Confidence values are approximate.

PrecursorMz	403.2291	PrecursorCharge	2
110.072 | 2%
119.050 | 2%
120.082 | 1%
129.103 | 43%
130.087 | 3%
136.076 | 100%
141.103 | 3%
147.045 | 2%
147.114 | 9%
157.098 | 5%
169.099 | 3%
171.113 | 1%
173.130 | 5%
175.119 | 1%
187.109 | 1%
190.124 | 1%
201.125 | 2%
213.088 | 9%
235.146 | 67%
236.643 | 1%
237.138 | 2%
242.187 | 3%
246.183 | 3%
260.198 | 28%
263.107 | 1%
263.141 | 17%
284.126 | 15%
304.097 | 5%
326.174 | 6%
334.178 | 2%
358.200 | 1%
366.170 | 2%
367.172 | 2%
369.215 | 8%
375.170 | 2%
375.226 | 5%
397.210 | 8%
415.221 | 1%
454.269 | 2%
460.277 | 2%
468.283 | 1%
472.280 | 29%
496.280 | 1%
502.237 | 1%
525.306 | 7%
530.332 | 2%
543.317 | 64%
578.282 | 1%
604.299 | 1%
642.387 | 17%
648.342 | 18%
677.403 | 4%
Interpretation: YVAPDLK - 0.99
Mods: none
Precursor error: +6.8 ppm
Share of listed intensity explained: 85%
From protein: Uncharacterized protein (DEACI_0266, A0A8S0X2Z7)
Neutral mass: 804.444 Da
Labelled peaks:
110.072 | 2% unknown
119.050 | 2% unknown
120.082 | 1% unknown
129.103 | 43% y1-H2O
130.087 | 3% y1-NH3
136.076 | 100% immonium Y
141.103 | 3% internal AP-CO
147.045 | 2% unknown
147.114 | 9% y1
157.098 | 5% unknown
169.099 | 3% internal AP
171.113 | 1% internal VA
173.130 | 5% unknown
175.119 | 1% unknown
187.109 | 1% unknown
190.124 | 1% unknown
201.125 | 2% unknown
213.088 | 9% internal PD
235.146 | 67% a2
236.643 | 1% y4²⁺
237.138 | 2% unknown
242.187 | 3% y2-H2O
246.183 | 3% unknown
260.198 | 28% y2
263.107 | 1% unknown
263.141 | 17% b2
284.126 | 15% internal APD
304.097 | 5% unknown
326.174 | 6% internal PDL
334.178 | 2% b3
358.200 | 1% y3-NH3
366.170 | 2% unknown
367.172 | 2% unknown
369.215 | 8% unknown
375.170 | 2% unknown
375.226 | 5% y3
397.210 | 8% internal APDL
415.221 | 1% unknown
454.269 | 2% y4-H2O
460.277 | 2% unknown
468.283 | 1% unknown
472.280 | 29% y4
496.280 | 1% unknown
502.237 | 1% unknown
525.306 | 7% y5-H2O
530.332 | 2% unknown
543.317 | 64% y5
578.282 | 1% unknown
604.299 | 1% unknown
642.387 | 17% y6
648.342 | 18% unknown
677.403 | 4% unknown

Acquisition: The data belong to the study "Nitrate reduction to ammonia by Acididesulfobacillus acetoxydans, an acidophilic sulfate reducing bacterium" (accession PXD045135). The sample comes from Acididesulfobacillus acetoxydans. Sample conditions: strain: DSM 29876; material: cells; medium: anoxic basal medium with glycerol and yeast extract; time: mid-exponential phase; treatment: sulfate as electron acceptor (20 mM sulfate). The protein sample was treated with trypsin for digestion. Fragmentation was carried out by HCD, with Orbitrap Exploris 480 as the instrument.